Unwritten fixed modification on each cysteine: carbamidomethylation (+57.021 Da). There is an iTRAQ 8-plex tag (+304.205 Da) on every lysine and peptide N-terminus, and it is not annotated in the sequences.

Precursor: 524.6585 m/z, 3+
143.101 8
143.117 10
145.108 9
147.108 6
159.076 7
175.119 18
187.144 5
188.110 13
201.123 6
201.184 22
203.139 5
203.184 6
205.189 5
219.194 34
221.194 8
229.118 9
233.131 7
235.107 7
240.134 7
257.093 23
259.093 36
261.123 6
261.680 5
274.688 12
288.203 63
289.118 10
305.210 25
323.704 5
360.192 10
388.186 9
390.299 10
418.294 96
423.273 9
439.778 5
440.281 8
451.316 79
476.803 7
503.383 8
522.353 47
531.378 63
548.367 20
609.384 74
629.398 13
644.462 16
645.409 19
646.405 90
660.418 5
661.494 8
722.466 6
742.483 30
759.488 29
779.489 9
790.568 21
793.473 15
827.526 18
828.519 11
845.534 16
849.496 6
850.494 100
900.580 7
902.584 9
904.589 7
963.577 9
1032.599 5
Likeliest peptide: IIDFGLSKA
Match confidence: 99%
Not ruled out: none
PTMs: only the fixed ones
Molecular formula: C59[13C]14H122N16[15N]2O19
Calculated mass: 1570.9544 Da
Matched intensity: 45%
Bonds covered: 7 of 8
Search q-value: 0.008
Observed mass: 1570.954 Da
Stretches of unproven order: K8-A9
Peak labels: 522.35 [y2 +KA]; 261.68 [y2++]; 609.38 [y3 +S]; 722.47 [y4 +L]; 779.49 [y5 +G]; 418.29 [b1 +I]; 531.38 [b2 +I]; 646.41 [b3 +D]; 793.47 [b4 +F]; 850.49 [b5 +G]; 963.58 [b6 +L]; 1032.60 [b7-H2O]; 390.30 [a1]; 503.38 [a2]; 201.12 [internal LS]; 229.12 [internal ID]; 305.21 [tag ion]

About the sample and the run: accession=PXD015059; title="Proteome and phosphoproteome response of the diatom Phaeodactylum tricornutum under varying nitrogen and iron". The sample under study is from Phaeodactylum tricornutum. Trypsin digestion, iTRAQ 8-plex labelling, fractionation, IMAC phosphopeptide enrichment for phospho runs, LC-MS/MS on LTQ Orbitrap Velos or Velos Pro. The enzyme used for digestion was trypsin. Instrument for these spectra: LTQ Orbitrap Velos.